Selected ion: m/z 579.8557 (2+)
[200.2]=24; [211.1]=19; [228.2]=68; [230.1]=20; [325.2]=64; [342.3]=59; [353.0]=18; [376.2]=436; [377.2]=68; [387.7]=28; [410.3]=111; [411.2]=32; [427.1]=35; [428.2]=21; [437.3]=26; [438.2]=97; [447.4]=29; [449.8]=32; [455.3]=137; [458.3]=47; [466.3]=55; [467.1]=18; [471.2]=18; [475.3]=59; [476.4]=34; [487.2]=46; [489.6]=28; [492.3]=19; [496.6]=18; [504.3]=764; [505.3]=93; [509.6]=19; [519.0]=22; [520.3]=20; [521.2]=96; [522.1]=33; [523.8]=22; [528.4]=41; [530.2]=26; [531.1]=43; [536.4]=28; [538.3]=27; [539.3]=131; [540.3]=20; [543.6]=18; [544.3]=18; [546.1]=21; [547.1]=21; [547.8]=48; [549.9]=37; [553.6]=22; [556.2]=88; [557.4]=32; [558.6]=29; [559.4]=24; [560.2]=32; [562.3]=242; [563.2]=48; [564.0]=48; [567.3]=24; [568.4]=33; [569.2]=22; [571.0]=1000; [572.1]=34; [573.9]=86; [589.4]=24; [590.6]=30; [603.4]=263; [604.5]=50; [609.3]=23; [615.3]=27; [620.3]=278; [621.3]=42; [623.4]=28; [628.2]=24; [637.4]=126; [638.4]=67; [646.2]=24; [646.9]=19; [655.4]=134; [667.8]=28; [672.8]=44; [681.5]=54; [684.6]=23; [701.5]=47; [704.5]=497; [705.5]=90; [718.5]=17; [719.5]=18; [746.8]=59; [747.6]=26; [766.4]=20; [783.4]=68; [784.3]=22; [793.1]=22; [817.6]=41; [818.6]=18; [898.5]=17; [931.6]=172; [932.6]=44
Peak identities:
- 200.2: a2
- 228.2: b2
- 325.2: b3-17
- 342.3: b3
- 376.2: y1
- 377.2: y1 isotope
- 437.3: b4-18
- 438.2: b4-17
- 455.3: b4
- 504.3: y2
- 505.3: y2 isotope
- 538.3: b5-18
- 539.3: b5-17
- 540.3: b5-17 isotope
- 556.2: b5
- 557.4: b5 isotope
- 571.0: parent-18^2+
- 603.4: y3
- 604.5: y3 isotope
- 637.4: b6-18
- 655.4: b6
- 704.5: y4
- 705.5: y4 isotope
- 766.4: b7-17
- 783.4: b7
- 784.3: b7 isotope
- 817.6: y5
- 818.6: y5 isotope
- 931.6: y6
- 932.6: y6 isotope
Candidates:
#1 QVNITVQK[TMT6plex] (confidence 0.99)
Error: -0.2 ppm; Intensity explained: 63%; Backbone bonds with an ion: 6 of 7; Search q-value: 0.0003; Protein: Very-long-chain (3R)-3-hydroxyacyl-CoA dehydratase 3 (HACD3, Q9P035); Location: 77-84; Precursor neutral mass: 1157.697 Da; Residues the ladder does not order: Q1-V2

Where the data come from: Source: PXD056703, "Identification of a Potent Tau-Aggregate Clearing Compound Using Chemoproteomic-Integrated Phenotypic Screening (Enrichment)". The sample material stems from Homo sapiens. Sample conditions: strain: SH-SY5Y; material: cell lysate; extract: streptavidin enrichment of probe-labelled proteins. The proteins underwent trypsin digestion. Data were collected with CID fragmentation on Orbitrap Fusion Lumos. Fragment m/z values are accurate only to about 0.5.